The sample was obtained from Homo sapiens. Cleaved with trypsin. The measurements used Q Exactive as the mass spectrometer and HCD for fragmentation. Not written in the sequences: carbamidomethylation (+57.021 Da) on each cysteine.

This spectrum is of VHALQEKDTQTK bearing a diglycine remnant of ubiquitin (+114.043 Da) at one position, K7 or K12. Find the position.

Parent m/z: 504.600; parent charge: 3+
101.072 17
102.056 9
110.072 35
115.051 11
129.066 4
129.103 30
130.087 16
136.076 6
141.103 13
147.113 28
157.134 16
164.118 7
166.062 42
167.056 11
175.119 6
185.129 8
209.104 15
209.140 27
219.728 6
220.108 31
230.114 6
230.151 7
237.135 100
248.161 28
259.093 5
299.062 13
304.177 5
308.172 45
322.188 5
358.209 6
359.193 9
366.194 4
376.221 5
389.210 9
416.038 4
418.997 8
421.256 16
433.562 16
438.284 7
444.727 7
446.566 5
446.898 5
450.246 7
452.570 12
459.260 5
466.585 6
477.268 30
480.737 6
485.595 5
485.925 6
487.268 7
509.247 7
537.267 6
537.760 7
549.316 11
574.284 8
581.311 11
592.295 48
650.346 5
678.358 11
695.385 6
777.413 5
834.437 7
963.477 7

The peptide is VHALQEK[+114.0429]DTQTK, with the modification on K7. Agreement with y2 at 248.161, y4 at 477.268 and y5 at 592.295 is found for K7 but not for K12.

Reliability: near certain
Peak annotations:
- y1 +K, 147.113
- y2 +T, 248.161
- y3 +Q, 376.221
- y4 +T, 477.268
- y5 +D, 592.295
- y6 +K[+114.0429], 834.437
- y7 +E, 963.477
- b2 +VH, 237.135
- b3 +A, 308.172
- b4 +L, 421.256
- b5 +Q, 549.316
- b6 +E, 678.358
- y1-18, 129.103
- y1-17, 130.087
- y2-18, 230.151
- y3-18, 358.209
- y3-17, 359.193
- y4-18, 459.260
- y5-18, 574.284
- y8-18^2, 537.267
- y8-17^2, 537.760
- a2, 209.140
- internal-AL-28, 157.134
- internal-AL, 185.129
- internal-HA, 209.104
- internal-TQ, 230.114
- internal-HAL, 322.188
- internal-HALQ, 450.246
- Q immonium, 101.072
- E immonium, 102.056
- H immonium, 110.072